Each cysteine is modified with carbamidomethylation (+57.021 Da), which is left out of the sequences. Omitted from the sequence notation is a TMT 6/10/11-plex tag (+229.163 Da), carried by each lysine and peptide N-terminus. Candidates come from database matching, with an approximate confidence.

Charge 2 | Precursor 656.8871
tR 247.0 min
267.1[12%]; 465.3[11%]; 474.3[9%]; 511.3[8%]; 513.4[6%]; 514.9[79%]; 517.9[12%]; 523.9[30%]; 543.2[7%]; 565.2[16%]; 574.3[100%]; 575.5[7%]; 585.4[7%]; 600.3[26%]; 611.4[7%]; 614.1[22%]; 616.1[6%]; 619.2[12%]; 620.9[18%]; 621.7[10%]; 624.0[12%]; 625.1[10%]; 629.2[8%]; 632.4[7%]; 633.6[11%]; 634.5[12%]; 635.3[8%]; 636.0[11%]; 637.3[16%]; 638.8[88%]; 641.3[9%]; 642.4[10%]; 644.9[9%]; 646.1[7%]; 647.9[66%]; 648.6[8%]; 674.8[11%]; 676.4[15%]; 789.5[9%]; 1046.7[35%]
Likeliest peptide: YLAVLGTVTF (toss-up, 55%)
Precursor neutral mass: 1311.760 Da
Identified fragments: y2+ 267.1, y6+ 637.3, prec-H2O++ 647.9, b4+ 676.4, b5+ 789.5, b8+ 1046.7

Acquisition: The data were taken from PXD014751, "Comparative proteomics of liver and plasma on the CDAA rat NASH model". Sample source (organism): Rattus norvegicus. Conditions of this sample: strain: Han Wistar (RjHan:WI); time: 12 weeks on diet; diet: CDAA and CSAA animals mixed in one TMT plex. The digest was prepared with trypsin. Spectra from Orbitrap Fusion Lumos, fragmentation method CID. Expect fragment mass errors of up to 0.5 m/z.